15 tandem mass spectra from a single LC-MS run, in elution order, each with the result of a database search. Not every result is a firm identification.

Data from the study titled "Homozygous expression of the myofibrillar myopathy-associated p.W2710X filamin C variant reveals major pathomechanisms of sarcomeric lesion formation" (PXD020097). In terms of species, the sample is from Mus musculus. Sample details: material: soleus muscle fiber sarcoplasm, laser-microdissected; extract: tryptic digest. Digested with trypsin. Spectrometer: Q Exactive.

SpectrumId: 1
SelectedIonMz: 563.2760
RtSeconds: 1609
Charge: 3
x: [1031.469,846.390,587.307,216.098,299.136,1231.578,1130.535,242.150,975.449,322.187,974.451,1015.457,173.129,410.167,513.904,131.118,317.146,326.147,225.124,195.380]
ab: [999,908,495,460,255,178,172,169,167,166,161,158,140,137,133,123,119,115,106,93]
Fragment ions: 322.187 -> y2, 587.307 -> y4, 846.390 -> y7, 974.451 -> y8, 1031.469 -> y9, 1130.535 -> y10, 1231.578 -> y11, 242.150 -> b2, 225.124 -> b2-17, 216.098 -> internal QS, 299.136 -> internal SQT-18, 317.146 -> internal SQT, 975.449 -> y8+i
First choice: IQSQTVGQGSDAH(cam)FR
Est. probability: 0.70
Other contenders: anything else (0.30)

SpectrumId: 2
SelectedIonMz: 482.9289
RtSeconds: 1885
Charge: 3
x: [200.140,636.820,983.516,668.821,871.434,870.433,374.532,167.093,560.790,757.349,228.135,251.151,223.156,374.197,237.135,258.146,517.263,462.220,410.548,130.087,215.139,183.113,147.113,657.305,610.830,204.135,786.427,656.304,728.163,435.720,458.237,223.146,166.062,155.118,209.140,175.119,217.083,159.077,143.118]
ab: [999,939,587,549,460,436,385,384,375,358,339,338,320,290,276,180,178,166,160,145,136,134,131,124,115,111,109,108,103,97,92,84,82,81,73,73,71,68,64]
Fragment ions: 147.113 -> y1, 462.220 -> y4, 656.304 -> y5, 757.349 -> y6, 870.433 -> y7, 435.720 -> y7(2+), 983.516 -> y8, 560.790 -> y9(2+), 374.197 -> y9(3+), 228.135 -> b2, 130.087 -> y1-17, 258.146 -> y2-18, 200.140 -> a2, 209.140 -> internal VH-28, 215.139 -> internal IT, 223.156 -> internal HI-28, 237.135 -> internal VH, 251.151 -> internal HI, 374.532 -> y9(3+)+i, 871.434 -> y7+i
First choice: NLVHIITH(cam)GEEK
Est. probability: 0.75
Other contenders: anything else (0.25)

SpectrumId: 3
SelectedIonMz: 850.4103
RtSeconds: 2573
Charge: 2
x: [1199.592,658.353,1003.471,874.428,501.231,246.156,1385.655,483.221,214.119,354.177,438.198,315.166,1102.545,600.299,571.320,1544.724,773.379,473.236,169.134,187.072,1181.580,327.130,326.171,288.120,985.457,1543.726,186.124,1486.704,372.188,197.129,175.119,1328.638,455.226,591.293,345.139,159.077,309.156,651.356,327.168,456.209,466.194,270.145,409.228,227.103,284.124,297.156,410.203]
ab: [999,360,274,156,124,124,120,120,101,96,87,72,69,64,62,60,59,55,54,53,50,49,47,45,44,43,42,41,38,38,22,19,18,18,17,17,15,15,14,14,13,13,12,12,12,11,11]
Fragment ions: 175.119 -> y1, 246.156 -> y2, 571.320 -> y5, 658.353 -> y6, 773.379 -> y7, 874.428 -> y8, 1003.471 -> y9, 1102.545 -> y10, 1199.592 -> y11, 600.299 -> y11(2+), 1328.638 -> y12, 1385.655 -> y13, 1486.704 -> y14, 1543.726 -> y15, 214.119 -> b2, 315.166 -> b3, 372.188 -> b4, 501.231 -> b5, 985.457 -> y9-18, 1181.580 -> y11-18, 591.293 -> y11-18(2+), 297.156 -> b3-18, 354.177 -> b4-18, 483.221 -> b5-18, 186.124 -> a2, 473.236 -> a5, 159.077 -> internal GT, 169.134 -> internal PV-28, 187.072 -> internal GE, 197.129 -> internal PV, 227.103 -> internal EP, 284.124 -> internal GEP, 288.120 -> internal TGE, 326.171 -> internal EPV, 345.139 -> internal GTGE, 1544.724 -> y15+i
First choice: (cam)-VGTGEPVETDSPVEAR
Est. probability: 0.80
Other contenders: anything else (0.20)

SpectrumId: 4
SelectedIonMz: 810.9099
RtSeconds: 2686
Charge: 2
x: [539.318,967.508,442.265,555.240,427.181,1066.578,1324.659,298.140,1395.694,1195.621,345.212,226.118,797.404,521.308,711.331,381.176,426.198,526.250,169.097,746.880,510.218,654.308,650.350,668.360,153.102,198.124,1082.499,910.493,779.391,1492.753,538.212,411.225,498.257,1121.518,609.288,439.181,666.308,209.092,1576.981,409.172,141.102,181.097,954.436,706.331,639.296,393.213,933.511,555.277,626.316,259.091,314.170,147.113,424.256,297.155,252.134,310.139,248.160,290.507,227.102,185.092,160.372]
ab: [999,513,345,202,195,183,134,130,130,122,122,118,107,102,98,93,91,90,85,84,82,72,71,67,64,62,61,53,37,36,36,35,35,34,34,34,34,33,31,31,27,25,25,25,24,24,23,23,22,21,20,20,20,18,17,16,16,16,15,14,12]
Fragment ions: 147.113 -> y1, 248.160 -> y2, 345.212 -> y3, 442.265 -> y4, 539.318 -> y5, 668.360 -> y6, 797.404 -> y7, 910.493 -> y8, 967.508 -> y9, 1066.578 -> y10, 1195.621 -> y11, 1324.659 -> y12, 1395.694 -> y13, 1492.753 -> y14, 746.880 -> y14(2+), 226.118 -> b2, 297.155 -> b3, 426.198 -> b4, 555.240 -> b5, 654.308 -> b6, 711.331 -> b7, 1082.499 -> b10, 424.256 -> y4-18, 521.308 -> y5-18, 650.350 -> y6-18, 779.391 -> y7-18, 198.124 -> a2, 626.316 -> a6, 141.102 -> internal PA-28, 169.097 -> internal PA, 209.092 -> internal EP-18, 227.102 -> internal EP, 259.091 -> internal EE, 298.140 -> internal PAE, 393.213 -> internal PPPT, 427.181 -> internal PAEE, 526.250 -> internal PAEEV
First choice: (cam)-APAEEVGIEEPPPTK
Est. probability: 0.80
Other contenders: anything else (0.20)

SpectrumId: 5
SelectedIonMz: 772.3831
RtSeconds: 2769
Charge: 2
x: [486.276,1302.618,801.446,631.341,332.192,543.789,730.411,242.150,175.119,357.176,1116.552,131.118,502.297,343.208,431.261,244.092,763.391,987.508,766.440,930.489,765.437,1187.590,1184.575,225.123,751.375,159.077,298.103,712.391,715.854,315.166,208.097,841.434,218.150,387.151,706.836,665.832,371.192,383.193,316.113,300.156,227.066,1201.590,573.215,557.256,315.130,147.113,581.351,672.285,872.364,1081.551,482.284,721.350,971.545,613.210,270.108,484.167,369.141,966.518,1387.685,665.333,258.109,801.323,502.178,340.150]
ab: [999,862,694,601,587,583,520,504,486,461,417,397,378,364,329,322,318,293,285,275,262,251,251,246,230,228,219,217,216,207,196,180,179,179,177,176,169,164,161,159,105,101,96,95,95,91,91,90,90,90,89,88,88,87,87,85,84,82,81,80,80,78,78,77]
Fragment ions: 147.113 -> y1, 218.150 -> y2, 332.192 -> y3, 431.261 -> y4, 502.297 -> y5, 631.341 -> y6, 730.411 -> y7, 801.446 -> y8, 987.508 -> y9, 1116.552 -> y10, 1187.590 -> y11, 1302.618 -> y12, 242.150 -> b2, 357.176 -> b3, 557.256 -> b5, 315.166 -> y3-17, 706.836 -> y13-18(2+), 225.123 -> b2-17, 340.150 -> b3-17, 244.092 -> internal QD, 258.109 -> internal E(cam)A, 298.103 -> internal EE(cam)-18, 300.156 -> internal AVE, 315.130 -> internal QDA, 316.113 -> internal EE(cam), 369.141 -> internal AEE(cam)-18, 371.192 -> internal AVEA, 387.151 -> internal AEE(cam), 502.178 -> internal DAEE(cam)
First choice: LQDAEE(cam)AVEAVNAK
Est. probability: 0.60
Other contenders: LQDAE(cam)EAVEAVNAK (0.15); anything else (0.25)
The site of the modification is ambiguous.

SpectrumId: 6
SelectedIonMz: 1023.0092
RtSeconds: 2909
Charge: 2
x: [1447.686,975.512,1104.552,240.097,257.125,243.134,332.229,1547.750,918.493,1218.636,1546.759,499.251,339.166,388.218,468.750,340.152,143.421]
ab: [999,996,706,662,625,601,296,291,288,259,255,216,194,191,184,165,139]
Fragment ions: 332.229 -> y2, 918.493 -> y7, 975.512 -> y8, 1104.552 -> y9, 1447.686 -> y12, 1546.759 -> y13, 243.134 -> b2, 499.251 -> b4, 257.125 -> internal QQ, 1547.750 -> y13+i
First choice: LEQQVDDLEGSLEQEK(cam)K
Est. probability: 0.35
Other contenders: anything else (0.65)

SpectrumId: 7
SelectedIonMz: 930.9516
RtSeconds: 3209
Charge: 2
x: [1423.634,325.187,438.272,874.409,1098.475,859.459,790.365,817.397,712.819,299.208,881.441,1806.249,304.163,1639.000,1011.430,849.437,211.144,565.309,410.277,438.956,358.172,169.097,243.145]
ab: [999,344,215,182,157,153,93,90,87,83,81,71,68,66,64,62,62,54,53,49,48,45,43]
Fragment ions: 565.309 -> y4, 1011.430 -> y8, 1098.475 -> y9, 1423.634 -> y12, 790.365 -> y13(2+), 874.409 -> y15(2+), 211.144 -> b2, 438.272 -> b4, 410.277 -> a4, 169.097 -> internal PA, 325.187 -> internal PAK(fo)
First choice: LPAK(fo)PEVSSDEDVQYR
Est. probability: 0.40
Other contenders: anything else (0.60)

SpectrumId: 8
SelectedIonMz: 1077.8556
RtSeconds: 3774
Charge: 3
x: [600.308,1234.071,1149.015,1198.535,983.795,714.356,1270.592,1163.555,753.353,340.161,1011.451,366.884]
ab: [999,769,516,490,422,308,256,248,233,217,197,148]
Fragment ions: 600.308 -> y5, 714.356 -> y6, 1163.555 -> y10, 753.353 -> y13(2+), 1011.451 -> y18(2+), 1149.015 -> y20(2+), 1198.535 -> y21(2+), 1234.071 -> y22(2+), 340.161 -> internal PQN
First choice: LLGPQNAAAVFQAQN(deam)SDVQDSPQHNPEQAR
Est. probability: 0.70
Other contenders: LLGPQNAAAVFQAQ(deam)NSDVQDSPQHNPEQAR (0.15); anything else (0.15)
The site of the modification is ambiguous.

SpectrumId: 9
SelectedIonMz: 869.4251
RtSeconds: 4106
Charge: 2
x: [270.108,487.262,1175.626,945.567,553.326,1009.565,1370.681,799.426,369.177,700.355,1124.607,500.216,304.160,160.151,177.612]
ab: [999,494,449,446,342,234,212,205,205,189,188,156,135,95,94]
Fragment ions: 553.326 -> y4, 700.355 -> y5, 799.426 -> y6, 1009.565 -> y8, 270.108 -> b3, 369.177 -> b4, 500.216 -> b5, 945.567 -> y8-64
First choice: (fo)-SPGVMDNPLVM(ox)HQLR
Est. probability: 0.85
Other contenders: anything else (0.15)

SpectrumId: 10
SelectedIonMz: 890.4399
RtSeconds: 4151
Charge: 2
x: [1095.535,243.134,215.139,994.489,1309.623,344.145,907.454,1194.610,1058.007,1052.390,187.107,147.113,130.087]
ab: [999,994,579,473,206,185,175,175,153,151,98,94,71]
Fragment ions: 147.113 -> y1, 907.454 -> y7, 994.489 -> y8, 1095.535 -> y9, 1194.610 -> y10, 1309.623 -> y11, 243.134 -> b2, 130.087 -> y1-17, 215.139 -> a2, 344.145 -> internal LDD
First choice: LELDDVTSNM(diox)EQIIK
Est. probability: 0.80
Other contenders: anything else (0.20)

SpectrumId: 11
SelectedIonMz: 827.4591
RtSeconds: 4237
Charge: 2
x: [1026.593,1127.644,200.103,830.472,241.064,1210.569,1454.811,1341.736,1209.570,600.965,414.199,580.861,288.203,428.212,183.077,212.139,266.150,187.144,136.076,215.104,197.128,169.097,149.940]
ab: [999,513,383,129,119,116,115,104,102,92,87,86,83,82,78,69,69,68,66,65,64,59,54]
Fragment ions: 288.203 -> y2, 830.472 -> y7, 1026.593 -> y9, 1127.644 -> y10, 1341.736 -> y12, 1454.811 -> y13, 200.103 -> b2, 428.212 -> b4, 183.077 -> b2-17, 197.128 -> internal PV, 215.104 -> internal DV
First choice: AQIDVTPVGSK(fo)LEIR
Est. probability: 0.85
Other contenders: AQIDVTPVGS(fo)KLEIR (0.05)
The site of the modification is ambiguous.

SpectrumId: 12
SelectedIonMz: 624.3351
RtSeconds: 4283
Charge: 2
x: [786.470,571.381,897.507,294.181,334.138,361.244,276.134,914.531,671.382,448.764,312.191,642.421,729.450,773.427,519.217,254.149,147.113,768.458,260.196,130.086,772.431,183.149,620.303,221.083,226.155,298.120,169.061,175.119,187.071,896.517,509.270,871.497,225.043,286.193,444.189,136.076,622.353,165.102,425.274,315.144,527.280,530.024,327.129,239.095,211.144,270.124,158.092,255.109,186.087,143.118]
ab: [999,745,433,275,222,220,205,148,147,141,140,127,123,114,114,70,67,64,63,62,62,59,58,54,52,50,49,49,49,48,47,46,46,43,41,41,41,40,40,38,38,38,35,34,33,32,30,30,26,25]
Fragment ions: 147.113 -> y1, 260.196 -> y2, 361.244 -> y3, 571.381 -> y5, 642.421 -> y6, 729.450 -> y7, 786.470 -> y8, 914.531 -> y9, 187.071 -> b2, 334.138 -> b3, 519.217 -> b5, 130.086 -> y1-17, 768.458 -> y8-18, 896.517 -> y9-18, 897.507 -> y9-17, 448.764 -> y9-18(2+), 169.061 -> b2-18, 444.189 -> b4-18, 158.092 -> internal QG-28, 183.149 -> internal PL-28, 186.087 -> internal QG, 211.144 -> internal PL, 276.134 -> internal FQ, 294.181 -> internal PLT-18, 312.191 -> internal PLT, 425.274 -> internal PLTI
First choice: (fo)-SAFQGSAPLTIK
Est. probability: 0.85
Other contenders: anything else (0.15)

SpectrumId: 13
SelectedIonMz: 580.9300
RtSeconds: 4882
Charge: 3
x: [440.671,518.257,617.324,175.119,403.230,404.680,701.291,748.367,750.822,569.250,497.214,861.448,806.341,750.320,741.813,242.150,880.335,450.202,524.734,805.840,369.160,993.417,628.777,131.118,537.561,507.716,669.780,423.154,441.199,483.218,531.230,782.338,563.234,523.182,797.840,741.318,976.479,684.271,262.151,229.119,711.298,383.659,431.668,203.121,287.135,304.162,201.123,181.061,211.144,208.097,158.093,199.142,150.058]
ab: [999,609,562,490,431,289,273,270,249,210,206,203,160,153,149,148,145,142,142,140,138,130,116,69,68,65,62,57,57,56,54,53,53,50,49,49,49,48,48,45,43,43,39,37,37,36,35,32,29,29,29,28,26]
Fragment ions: 175.119 -> y1, 304.162 -> y2, 403.230 -> y3, 518.257 -> y4, 617.324 -> y5, 748.367 -> y6, 861.448 -> y7, 507.716 -> y8(2+), 628.777 -> y10(2+), 750.320 -> y12(2+), 242.150 -> b2, 880.335 -> b7, 993.417 -> b8, 158.093 -> y1-17, 287.135 -> y2-17, 563.234 -> y9-18(2+), 741.318 -> y12-18(2+), 741.813 -> y12-17(2+), 805.840 -> y13-17(2+), 201.123 -> internal VE-28, 229.119 -> internal VE, 750.822 -> y12(2+)+i, 806.341 -> y13-17(2+)+i
First choice: LQNEIEDLMVDVER and a calcium ion in place of two protons (+37.947 Da), position not fixed by the fragments
Est. probability: 0.90

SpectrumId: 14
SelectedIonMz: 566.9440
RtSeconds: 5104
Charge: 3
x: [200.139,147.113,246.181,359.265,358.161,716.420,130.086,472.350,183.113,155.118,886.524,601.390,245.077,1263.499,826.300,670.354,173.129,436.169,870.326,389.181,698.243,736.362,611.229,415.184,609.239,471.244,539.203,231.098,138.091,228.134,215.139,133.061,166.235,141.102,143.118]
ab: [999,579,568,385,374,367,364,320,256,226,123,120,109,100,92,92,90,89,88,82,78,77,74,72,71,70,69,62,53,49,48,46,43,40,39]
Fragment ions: 147.113 -> y1, 246.181 -> y2, 359.265 -> y3, 472.350 -> y4, 601.390 -> y5, 716.420 -> y6, 886.524 -> y8, 228.134 -> b2, 611.229 -> b5, 870.326 -> b8, 130.086 -> y1-17, 200.139 -> a2, 215.139 -> internal LT, 245.077 -> internal DE, 358.161 -> internal LDE, 415.184 -> internal GLDE, 471.244 -> internal LDEI
First choice: NLTEEMAGLDEIIVK and an aluminium ion in place of three protons (+23.958 Da), position not fixed by the fragments
Est. probability: 0.90

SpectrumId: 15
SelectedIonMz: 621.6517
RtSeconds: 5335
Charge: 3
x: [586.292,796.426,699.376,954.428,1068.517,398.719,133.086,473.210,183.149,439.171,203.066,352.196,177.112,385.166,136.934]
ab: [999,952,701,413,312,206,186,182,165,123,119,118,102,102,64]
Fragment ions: 473.210 -> y5, 586.292 -> y6, 699.376 -> y7, 796.426 -> y8, 398.719 -> y8(2+), 203.066 -> b2, 954.428 -> b8, 385.166 -> b4-18, 352.196 -> internal TLH, 439.171 -> internal HWD
First choice: DSVTLHWDLPLID(-h2o)GGSR
Est. probability: 0.30
Other contenders: DSVTLHWDLPLIDGGS(-h2o)R (0.10); anything else (0.60)
The site of the modification is ambiguous.